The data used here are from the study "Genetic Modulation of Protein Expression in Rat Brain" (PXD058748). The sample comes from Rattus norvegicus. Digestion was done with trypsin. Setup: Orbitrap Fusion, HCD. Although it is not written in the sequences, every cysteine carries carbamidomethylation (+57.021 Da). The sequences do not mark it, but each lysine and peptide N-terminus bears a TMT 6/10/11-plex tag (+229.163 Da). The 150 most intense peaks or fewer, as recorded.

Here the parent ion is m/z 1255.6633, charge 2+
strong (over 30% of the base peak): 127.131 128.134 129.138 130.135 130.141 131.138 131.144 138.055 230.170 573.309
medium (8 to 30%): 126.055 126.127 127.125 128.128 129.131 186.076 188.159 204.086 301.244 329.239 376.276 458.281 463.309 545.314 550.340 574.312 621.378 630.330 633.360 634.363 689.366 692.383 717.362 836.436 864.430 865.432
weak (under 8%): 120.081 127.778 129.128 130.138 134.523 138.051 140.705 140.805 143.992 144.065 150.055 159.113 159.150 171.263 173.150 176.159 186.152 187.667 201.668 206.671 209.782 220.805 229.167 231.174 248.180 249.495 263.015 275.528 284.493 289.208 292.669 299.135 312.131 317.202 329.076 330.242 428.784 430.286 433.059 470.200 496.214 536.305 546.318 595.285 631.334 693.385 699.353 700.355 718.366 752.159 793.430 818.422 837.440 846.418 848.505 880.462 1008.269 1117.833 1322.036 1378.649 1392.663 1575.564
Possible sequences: {"VEDGSFPSGGNTVSVNLASSK": "very high, 99%"}
Formula: C102[13C]8H178N26[15N]2O38
Theoretical neutral mass: 2509.3066 Da
Precursor mass error: +2.2 ppm
Cleavages seen: 11 of 20
Protein: ENAH, actin regulator (Enah, A0A8I6GMP8)
Location: 644-664
Organism: Rattus norvegicus
Precursor neutral mass: 2509.312 Da
Labelled peaks: 376.276 is y1 +K | 463.309 is y2 +S | 550.340 is y3 +S | 621.378 is y4 +A | 848.505 is y6 +NL | 329.239 is b1 +V | 458.281 is b2 +E | 573.309 is b3 +D | 630.330 is b4 +G | 717.362 is b5 +S | 864.430 is b6 +F | 699.353 is b5-H2O | 846.418 is b6-H2O | 301.244 is a1 | 430.286 is a2 | 545.314 is a3 | 689.366 is a5 | 836.436 is a6 | 299.135 is int(PSGG) | 120.081 is Imm-F | 230.170 is intact tag | 126.127 is tag reporter | 127.125 is tag reporter | 127.131 is tag reporter | 128.128 is tag reporter | 128.134 is tag reporter | 129.128 is tag reporter | 129.131 is tag reporter | 129.138 is tag reporter | 130.135 is tag reporter | 130.138 is tag reporter | 130.141 is tag reporter | 131.138 is tag reporter | 131.144 is tag reporter | 231.174 is intact tag 13C | 330.242 is b1 13C | 546.318 is a3 13C | 574.312 is b3 13C | 631.334 is b4 13C | 718.366 is b5 13C | 837.440 is a6 13C | 865.432 is b6 13C